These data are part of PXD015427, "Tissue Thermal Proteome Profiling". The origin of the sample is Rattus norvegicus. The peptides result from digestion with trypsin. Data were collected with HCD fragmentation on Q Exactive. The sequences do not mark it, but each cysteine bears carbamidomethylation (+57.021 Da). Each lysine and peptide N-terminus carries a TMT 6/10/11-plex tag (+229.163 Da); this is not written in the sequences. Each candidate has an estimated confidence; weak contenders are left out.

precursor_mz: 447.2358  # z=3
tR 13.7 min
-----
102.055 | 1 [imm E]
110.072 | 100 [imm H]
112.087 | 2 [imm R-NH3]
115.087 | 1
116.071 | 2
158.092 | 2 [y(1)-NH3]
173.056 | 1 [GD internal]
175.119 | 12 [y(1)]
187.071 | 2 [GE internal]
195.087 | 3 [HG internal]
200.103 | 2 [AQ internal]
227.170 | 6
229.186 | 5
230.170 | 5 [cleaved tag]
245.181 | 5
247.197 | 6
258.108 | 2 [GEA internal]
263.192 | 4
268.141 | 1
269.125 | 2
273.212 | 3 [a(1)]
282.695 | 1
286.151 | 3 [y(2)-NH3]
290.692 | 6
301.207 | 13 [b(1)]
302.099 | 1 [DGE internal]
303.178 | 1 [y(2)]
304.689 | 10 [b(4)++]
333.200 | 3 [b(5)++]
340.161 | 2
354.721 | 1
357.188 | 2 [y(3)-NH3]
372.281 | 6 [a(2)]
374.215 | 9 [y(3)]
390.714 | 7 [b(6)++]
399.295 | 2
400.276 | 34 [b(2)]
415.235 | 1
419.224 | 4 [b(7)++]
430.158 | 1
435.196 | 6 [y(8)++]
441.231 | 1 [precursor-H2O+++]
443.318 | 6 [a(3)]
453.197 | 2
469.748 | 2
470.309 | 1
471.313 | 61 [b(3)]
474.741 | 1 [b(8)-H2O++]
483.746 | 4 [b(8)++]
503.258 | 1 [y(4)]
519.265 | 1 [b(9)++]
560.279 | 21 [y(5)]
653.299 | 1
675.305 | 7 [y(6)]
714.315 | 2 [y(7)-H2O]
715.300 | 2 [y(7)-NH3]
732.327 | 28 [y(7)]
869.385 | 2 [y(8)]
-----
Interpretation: AVAHGDGEAQR
Reliability: secure, 99%
Could also be: -
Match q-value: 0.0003
Protein match: Fatty acid synthase (Fasn, P12785)
Position in protein: 2110-2120